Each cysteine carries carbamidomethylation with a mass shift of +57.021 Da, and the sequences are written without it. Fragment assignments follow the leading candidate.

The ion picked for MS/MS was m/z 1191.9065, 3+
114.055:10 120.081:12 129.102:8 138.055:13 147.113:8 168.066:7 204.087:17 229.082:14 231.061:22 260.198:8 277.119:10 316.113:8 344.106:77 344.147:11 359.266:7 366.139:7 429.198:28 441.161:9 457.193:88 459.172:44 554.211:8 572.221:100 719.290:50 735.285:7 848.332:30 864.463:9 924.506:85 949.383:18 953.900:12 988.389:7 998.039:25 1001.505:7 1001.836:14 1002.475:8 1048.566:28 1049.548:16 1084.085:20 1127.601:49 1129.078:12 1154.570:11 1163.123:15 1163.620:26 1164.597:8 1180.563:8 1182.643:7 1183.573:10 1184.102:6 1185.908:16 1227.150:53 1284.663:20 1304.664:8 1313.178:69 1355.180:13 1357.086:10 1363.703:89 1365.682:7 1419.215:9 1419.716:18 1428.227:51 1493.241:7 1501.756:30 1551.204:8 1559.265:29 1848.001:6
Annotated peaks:
ion	m/z
y1 +K	147.113
y2 +L	260.198
y3 +V	359.266
y16	1848.001
y16++	924.506
y17++ +F	998.039
y18++ +T	1048.566
y19++ +A	1084.085
y20++ +S	1127.601
y21++ +A	1163.123
y23++ +AG	1227.150
y24++ +D	1284.663
y25++ +G	1313.178
y26++ +T	1363.703
y27++ +E	1428.227
y28++ +F	1501.756
y29++ +D	1559.265
b1 +(+42.01)-A	114.055
b2 +D	229.082
b3 +D	344.106
b4 +L	457.193
b5 +D	572.221
b6 +F	719.290
b7 +E	848.332
b8 +T	949.383
y1-H2O	129.102
y25-NH3++	1304.664
y26-NH3++	1355.180
y27-H2O++	1419.215
y27-NH3++	1419.716
y28-NH3++	1493.241
b5-H2O	554.211
b9-H2O	988.389
a3	316.113
a4	429.198
prec-H2O+++	1185.908
internal DD	231.061
internal FE	277.119
internal DDL	344.147
internal DDLD	459.172
immonium F	120.081
y21++ iso1	1163.620
Peptide call: (+42.01)-ADDLDFETGDAGASATFPMQCSALRKNGFVVLK
P(correct): 99%
Modifications: acetylation on the N-terminus | Molecular formula: C155H241N41O52S2 | Theoretical neutral mass: 3572.6916 Da | Mass error: +1.7 ppm | Stretches of unproven order: A11-G12, P18-V30

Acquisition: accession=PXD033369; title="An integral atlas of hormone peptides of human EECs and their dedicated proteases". Organism of origin: Homo sapiens. Sample conditions: genotype: PCSK1 and PCSK2 double knockout. Proteins were digested with trypsin. Mass spectrometer used: Orbitrap Exploris 480.